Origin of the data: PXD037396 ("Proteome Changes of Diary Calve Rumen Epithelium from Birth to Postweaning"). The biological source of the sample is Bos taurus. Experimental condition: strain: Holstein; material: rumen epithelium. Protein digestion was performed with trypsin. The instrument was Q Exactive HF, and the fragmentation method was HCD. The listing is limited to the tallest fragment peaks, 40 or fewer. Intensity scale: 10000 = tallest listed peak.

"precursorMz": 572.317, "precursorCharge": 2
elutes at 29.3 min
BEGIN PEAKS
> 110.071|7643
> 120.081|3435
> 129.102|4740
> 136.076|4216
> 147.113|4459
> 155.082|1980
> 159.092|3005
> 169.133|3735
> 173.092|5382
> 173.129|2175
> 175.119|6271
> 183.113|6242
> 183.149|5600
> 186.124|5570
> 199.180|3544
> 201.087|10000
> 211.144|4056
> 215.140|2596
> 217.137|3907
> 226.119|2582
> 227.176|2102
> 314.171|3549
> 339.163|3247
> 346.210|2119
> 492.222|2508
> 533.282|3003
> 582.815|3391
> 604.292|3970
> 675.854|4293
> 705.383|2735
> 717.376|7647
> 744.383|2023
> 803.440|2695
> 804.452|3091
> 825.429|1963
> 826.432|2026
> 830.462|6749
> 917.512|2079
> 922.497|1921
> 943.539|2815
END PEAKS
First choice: AEILLEEAQK
How sure: 99%
Formula: C50H86N12O18
Theoretical neutral mass: 1142.6183 Da
Explained intensity: 33%
Protein match: Laminin subunit beta-1 (LAMB1, F1MNT4)
Residues: 1571-1580
Residues the ladder does not order: A1-E2, A8-Q9
Fragment assignments:
129.102 → y1-H2O
147.113 → y1
173.092 → a2
201.087 → b2
314.171 → b3
346.210 → y3
604.292 → y5
717.376 → y6
830.462 → y7
943.539 → y8